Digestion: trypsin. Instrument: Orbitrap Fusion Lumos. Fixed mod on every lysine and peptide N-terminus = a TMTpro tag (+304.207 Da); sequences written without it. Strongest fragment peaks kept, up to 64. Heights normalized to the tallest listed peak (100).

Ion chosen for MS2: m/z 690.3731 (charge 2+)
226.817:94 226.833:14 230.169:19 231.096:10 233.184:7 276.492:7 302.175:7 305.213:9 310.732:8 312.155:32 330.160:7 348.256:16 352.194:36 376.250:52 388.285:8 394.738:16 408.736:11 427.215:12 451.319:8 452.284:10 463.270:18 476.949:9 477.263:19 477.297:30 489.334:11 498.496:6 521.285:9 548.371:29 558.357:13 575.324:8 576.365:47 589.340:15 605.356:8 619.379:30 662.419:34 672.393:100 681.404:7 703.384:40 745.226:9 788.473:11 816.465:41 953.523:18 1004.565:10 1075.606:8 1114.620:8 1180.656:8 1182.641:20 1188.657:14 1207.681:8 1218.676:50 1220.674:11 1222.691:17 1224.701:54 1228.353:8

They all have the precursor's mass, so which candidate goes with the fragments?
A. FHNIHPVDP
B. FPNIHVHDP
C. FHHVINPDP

Candidate A: FHNIHPVDP. A count of matched b and y ions gives 11 for A, 3 for B and 4 for C.

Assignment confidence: almost certain
What each peak is: 231.096 is y2, 305.213 is whole tag, 312.155 is y3-18, 330.160 is y3, 408.736 is b4(2+), 427.215 is y4, 452.284 is b1, 477.263 is b5(2+), 575.324 is b7(2+), 589.340 is b2, 703.384 is b3, 788.473 is a4, 816.465 is b4, 953.523 is b5